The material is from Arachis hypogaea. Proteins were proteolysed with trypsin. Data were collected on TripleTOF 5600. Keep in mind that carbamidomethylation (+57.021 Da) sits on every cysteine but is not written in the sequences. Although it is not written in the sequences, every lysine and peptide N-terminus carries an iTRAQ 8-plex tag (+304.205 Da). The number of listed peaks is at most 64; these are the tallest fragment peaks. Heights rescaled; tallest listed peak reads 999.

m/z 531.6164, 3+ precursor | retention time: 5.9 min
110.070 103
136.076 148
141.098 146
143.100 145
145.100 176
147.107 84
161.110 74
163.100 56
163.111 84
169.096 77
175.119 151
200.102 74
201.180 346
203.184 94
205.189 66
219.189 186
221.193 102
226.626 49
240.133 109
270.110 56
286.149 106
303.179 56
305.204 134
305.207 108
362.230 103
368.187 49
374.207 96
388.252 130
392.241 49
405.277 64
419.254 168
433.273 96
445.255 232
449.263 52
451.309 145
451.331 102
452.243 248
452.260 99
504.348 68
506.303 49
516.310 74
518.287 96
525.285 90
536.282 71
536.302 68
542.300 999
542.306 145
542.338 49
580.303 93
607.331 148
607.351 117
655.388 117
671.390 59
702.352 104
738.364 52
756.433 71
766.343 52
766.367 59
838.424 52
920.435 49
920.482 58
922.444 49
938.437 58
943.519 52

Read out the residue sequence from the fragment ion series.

Precursor m/z 531.6164, charge 3+, neutral mass 1591.827 Da.

The y-ion series, read from the C-terminus, with a start of 19.018 (water plus a proton):
y1 175.119: +156.101 = R
y2 303.179: +128.060 = Q
y4 445.255: +142.076 = tentatively A + A
y5 542.306: +97.051 = P
y6 655.388: +113.082 = L/I
y7 756.433: +101.045 = T
Last y ion to whole peptide (MH+): 836.40 = a gap that this step does not resolve

The b ions, taken from the N-terminus, build up from a proton (1.007):
b1 452.243: +451.236 = M(+15.99) with the terminal +304.21
b2 580.303: +128.060 = Q
b 766.367: +186.064 = maybe W, or A + D, or E + G; order not shown
b 938.437: +172.070 = maybe A + T; order not shown

The complement of y 756.433 lies 71.04 from b 766.367: A

What the steps support is M(+15.99)Q[186.064]ATLP[142.076]QR; they leave the rest open. Any L could be I.

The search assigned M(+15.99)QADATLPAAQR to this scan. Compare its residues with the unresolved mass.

AD weighs 186.064, for the gap of 186.064.
AA weighs 142.074, for the gap of 142.076.
Peptide mass: 1591.829 Da (calculated).

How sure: high
Fragment assignments: 175.119: y1 | 240.133: int. PAA | 286.149: y2-NH3 | 303.179: y2 | 445.255: y4 | 452.243: b1 | 516.310: b2-CH4SO | 525.285: y5-NH3 | 542.306: y5 | 580.303: b2 | 655.388: y6 | 756.433: y7 | 766.367: b4 | 920.435: b6-H2O | 938.437: b6